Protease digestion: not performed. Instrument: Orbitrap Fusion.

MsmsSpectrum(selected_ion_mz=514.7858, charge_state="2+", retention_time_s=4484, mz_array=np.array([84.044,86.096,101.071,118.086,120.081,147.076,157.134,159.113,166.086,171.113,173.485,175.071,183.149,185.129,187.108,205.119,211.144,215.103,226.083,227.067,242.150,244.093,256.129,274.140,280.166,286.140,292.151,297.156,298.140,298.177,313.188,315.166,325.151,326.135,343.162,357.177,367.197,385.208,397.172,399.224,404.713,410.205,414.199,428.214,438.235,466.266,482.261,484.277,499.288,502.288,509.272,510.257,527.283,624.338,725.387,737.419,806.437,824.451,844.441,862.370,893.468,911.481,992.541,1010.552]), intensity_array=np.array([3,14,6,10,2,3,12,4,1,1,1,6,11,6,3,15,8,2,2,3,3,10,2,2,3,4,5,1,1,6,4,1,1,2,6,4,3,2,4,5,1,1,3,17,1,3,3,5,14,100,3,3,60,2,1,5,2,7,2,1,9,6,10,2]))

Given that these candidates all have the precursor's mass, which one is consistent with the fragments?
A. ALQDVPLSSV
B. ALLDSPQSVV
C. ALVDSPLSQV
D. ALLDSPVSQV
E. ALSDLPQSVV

Candidate A: ALQDVPLSSV. How many b and y ions match? 13 for A, 5 for B, 5 for C, 4 for D and 5 for E.

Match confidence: secure, 99%
Assigned peaks: {"Imm-Q-NH3": 84.044, "Imm-L/I": 86.096, "Imm-Q": 101.071, "y1": 118.086, "internal SS-CO": 147.076, "a2": 157.134, "internal SS": 175.071, "internal PL-CO": 183.149, "b2": 185.129, "y2-H2O": 187.108, "y2": 205.119, "internal PL": 211.144, "internal DV": 215.103, "internal LQ": 242.150, "internal QD": 244.093, "y3-H2O": 274.140, "internal PLS-H2O": 280.166, "y3": 292.151, "internal PLS": 298.177, "b3": 313.188, "internal QDV": 343.162, "internal LQD": 357.177, "internal PLSS": 385.208, "b4-H2O": 410.205, "b4": 428.214, "y5-H2O": 484.277, "a5": 499.288, "y5": 502.288, "b5-H2O": 509.272, "b5-NH3": 510.257, "b5": 527.283, "b6": 624.338, "b7": 737.419, "b8-H2O": 806.437, "b8": 824.451, "y8": 844.441, "b9-H2O": 893.468, "b9": 911.481}